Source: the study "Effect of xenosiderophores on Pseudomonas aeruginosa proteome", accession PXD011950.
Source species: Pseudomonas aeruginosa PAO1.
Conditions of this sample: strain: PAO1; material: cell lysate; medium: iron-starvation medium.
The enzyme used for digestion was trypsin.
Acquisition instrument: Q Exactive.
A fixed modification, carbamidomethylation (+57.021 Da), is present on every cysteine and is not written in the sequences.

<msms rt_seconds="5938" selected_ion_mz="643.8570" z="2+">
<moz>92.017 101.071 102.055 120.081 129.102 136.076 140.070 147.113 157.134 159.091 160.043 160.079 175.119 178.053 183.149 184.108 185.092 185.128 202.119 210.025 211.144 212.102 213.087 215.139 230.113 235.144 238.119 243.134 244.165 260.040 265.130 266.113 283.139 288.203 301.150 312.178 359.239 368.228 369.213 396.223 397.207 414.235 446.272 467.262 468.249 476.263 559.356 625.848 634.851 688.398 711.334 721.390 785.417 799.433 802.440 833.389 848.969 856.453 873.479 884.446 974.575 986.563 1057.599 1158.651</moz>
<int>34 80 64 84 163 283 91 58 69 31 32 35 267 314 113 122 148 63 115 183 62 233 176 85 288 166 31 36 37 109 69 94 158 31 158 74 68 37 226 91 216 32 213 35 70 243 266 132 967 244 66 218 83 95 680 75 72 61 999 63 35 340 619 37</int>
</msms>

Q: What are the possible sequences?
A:
* QTALANELSALR (confidence 0.99)

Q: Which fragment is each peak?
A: 101.071 is a(1) | 102.055 is imm E | 157.134 is internal AL-CO | 175.119 is y(1) | 185.128 is internal AL | 202.119 is a(2) | 212.102 is b(2)-H2O | 213.087 is b(2)-NH3 | 215.139 is internal EL-CO | 230.113 is b(2) | 243.134 is internal EL | 283.139 is b(3)-H2O | 288.203 is y(2) | 301.150 is b(3) | 359.239 is y(3) | 396.223 is b(4)-H2O | 397.207 is b(4)-NH3 | 414.235 is b(4) | 446.272 is y(4) | 467.262 is b(5)-H2O | 468.249 is b(5)-NH3 | 559.356 is y(5) | 634.851 is precursor-H2O++ | 688.398 is y(6) | 711.334 is b(7)-NH3 | 785.417 is y(7)-NH3 | 802.440 is y(7) | 856.453 is y(8)-NH3 | 873.479 is y(8) | 986.563 is y(9) | 1057.599 is y(10) | 1158.651 is y(11)

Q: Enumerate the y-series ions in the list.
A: y1, y2, y3, y4, y5, y6, y7, y8, y9, y10 and y11.

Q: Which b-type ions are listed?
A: b2, b3 and b4.

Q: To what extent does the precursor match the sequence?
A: With a calculated m/z of 643.8568, the error comes to +0.3 ppm.